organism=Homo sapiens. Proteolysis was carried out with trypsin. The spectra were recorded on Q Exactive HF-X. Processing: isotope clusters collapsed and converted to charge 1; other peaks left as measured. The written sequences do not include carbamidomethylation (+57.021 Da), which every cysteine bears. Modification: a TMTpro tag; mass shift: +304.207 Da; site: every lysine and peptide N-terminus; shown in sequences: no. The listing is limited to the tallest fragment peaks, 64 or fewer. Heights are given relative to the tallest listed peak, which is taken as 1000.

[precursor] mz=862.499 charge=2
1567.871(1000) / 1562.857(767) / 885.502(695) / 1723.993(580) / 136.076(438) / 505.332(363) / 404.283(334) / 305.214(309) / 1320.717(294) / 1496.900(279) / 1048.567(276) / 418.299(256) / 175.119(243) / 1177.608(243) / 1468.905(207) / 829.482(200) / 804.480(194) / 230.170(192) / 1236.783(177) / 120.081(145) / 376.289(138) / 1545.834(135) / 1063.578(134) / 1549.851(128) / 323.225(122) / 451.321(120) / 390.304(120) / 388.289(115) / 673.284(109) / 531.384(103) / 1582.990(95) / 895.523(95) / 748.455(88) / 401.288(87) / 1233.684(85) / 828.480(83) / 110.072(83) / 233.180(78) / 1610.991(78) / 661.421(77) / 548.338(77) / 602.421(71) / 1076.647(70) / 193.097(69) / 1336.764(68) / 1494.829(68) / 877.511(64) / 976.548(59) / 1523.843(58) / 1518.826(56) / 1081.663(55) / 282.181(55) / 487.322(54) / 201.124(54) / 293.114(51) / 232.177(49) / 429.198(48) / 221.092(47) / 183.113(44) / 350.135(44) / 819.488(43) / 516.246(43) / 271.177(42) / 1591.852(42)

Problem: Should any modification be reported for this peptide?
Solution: No.

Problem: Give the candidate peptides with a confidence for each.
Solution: VSGISFPTTELLR
Match probability: 0.99

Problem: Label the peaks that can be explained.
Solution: 120.081 -> immonium F, 175.119 -> y_1+, 271.177 -> y_2-NH3+, 305.214 -> intact tag, 376.289 -> a_1+, 401.288 -> y_3+, 404.283 -> b_1+, 429.198 -> internal PTTE, 548.338 -> b_3+, 661.421 -> b_4+, 748.455 -> b_5+, 829.482 -> y_7+, 877.511 -> b_6-H2O+, 895.523 -> b_6+, 976.548 -> y_8+, 1063.578 -> y_9+, 1233.684 -> y_11+, 1320.717 -> y_12+, 1723.993 -> precursor+

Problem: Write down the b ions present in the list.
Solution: b1, b3, b4, b5 and b6.

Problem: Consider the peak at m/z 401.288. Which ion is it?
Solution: m/z 401.288 is due to y_3+, that is, the last 3 residues (LLR), charge 1+.

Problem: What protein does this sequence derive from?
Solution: Threonine--tRNA ligase, mitochondrial (TARS2, Q9BW92), residues 276 to 288.